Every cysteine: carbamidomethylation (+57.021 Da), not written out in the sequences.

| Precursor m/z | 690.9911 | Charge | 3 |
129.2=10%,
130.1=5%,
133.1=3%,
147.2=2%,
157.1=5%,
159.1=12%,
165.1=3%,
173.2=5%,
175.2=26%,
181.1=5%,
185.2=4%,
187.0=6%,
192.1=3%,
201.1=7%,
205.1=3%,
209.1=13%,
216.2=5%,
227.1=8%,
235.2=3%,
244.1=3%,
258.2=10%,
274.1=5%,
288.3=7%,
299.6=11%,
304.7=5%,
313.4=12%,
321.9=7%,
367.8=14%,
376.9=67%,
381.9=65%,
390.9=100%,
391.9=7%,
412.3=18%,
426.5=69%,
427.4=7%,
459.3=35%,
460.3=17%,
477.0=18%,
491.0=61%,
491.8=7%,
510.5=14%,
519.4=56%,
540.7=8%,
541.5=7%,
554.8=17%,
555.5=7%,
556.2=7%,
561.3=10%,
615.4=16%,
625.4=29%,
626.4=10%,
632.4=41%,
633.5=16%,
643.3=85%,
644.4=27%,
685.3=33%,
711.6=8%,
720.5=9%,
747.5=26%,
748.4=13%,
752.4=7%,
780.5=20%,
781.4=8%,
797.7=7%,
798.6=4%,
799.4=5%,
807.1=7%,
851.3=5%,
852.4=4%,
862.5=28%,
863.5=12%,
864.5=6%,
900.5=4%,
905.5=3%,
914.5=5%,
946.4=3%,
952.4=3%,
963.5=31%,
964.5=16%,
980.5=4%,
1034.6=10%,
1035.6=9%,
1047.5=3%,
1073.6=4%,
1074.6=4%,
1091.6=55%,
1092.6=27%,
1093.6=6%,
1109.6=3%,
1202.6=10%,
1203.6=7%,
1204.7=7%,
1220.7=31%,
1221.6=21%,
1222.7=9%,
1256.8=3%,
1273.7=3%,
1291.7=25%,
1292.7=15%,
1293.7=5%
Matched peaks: 390.9 = b(7)++; 643.3 = b(6); 426.5 = b(8)++; 491.0 = b(9)++; 519.4 = b(10)++; 1091.6 = y(10); 632.4 = y(5); 459.3 = b(4); 685.3 = precursor-H2O+++; 1220.7 = y(11); 963.5 = y(8); 625.4 = b(6)-H2O; 862.5 = y(7); 1092.6 = y(10) 13C; 644.4 = b(6) 13C; 175.2 = y(1); 747.5 = y(6); 1291.7 = y(12); 1221.6 = y(11) 13C; 780.5 = b(7); 477.0 = y(13)+++; 460.3 = y(3); 554.8 = b(11)++; 615.4 = y(5)-NH3 or a(6); 964.5 = y(8) 13C; 633.5 = y(5) 13C; 1292.7 = y(12) 13C; 510.5 = b(10)-H2O++; 748.4 = y(6) 13C; 159.1 = imm. W; 863.5 = y(7) 13C; 1034.6 = y(9); 1202.6 = y(11)-H2O; 561.3 = y(4); 720.5 = b(14)++; 711.6 = b(14)-H2O++; 781.4 = b(7) 13C; 227.1 = b(2)-NH3; 173.2 = b(3)++; 216.2 = a(2); 914.5 = y(17)++; 1073.6 = y(10)-H2O; 980.5 = b(9)
Putative IDs:
1) SRTNPSHAEGATDDATWVR (prob. 99%)
Modifications: none
Formula: C85H131N29O32
Error: -0.0 ppm
Bond coverage: 15 of 18
Species: Mycolicibacterium smegmatis
Observed mass: 2069.951 Da

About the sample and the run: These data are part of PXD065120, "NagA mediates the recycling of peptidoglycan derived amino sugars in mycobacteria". Species of origin: Mycolicibacterium smegmatis. The sample: material: whole cells; medium: Middlebrook 7H9; time: mid-exponential phase (OD600 0.8); genotype: wild type. Proteolytic enzyme: trypsin. Source instrument: Orbitrap Fusion. Low-resolution MS/MS; allow 0.5 m/z on fragment masses.